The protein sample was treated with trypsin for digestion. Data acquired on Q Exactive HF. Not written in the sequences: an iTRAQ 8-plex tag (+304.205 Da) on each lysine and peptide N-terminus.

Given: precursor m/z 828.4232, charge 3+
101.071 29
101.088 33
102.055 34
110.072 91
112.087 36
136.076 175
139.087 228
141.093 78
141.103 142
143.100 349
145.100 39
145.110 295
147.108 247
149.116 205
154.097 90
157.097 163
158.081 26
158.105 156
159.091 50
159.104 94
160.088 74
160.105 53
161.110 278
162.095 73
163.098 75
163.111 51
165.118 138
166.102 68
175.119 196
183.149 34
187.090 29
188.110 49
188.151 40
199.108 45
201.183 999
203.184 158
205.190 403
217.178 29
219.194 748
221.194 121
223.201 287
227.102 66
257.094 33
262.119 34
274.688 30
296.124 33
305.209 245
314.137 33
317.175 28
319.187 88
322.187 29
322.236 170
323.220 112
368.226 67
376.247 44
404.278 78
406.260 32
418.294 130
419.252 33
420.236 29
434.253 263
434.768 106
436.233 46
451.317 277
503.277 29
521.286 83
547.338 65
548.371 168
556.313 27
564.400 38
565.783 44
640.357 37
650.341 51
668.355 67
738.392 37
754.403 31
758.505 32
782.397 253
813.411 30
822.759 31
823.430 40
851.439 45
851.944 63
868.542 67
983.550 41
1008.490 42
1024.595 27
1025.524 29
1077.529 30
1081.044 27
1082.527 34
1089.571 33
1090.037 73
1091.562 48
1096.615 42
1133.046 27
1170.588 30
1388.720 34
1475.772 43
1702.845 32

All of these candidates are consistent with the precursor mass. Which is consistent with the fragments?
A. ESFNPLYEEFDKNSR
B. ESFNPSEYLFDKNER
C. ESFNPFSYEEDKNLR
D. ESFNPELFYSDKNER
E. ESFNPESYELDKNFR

The answer is E, ESFNPESYELDKNFR. The counts of b and y ions that match are 7 for A, 8 for B, 7 for C, 10 for D and 13 for E.

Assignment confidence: 0.99
What each peak is: immonium E at 102.055, immonium R-NH3 at 112.087, immonium Y at 136.076, y1 at 175.119, tag ion at 305.209, y2 at 322.187, a1 at 406.260, b1 at 434.253, y4++ at 434.768, y3 at 436.233, b2-H2O at 503.277, b2 at 521.286, a3 at 640.357, b3-H2O at 650.341, b3 at 668.355, y9++ at 738.392, a4 at 754.403, b4 at 782.397, prec-NH3+++ at 822.759, y11++ at 851.439, y11++ 13C at 851.944, y5 at 983.550, b6 at 1008.490, y9 at 1475.772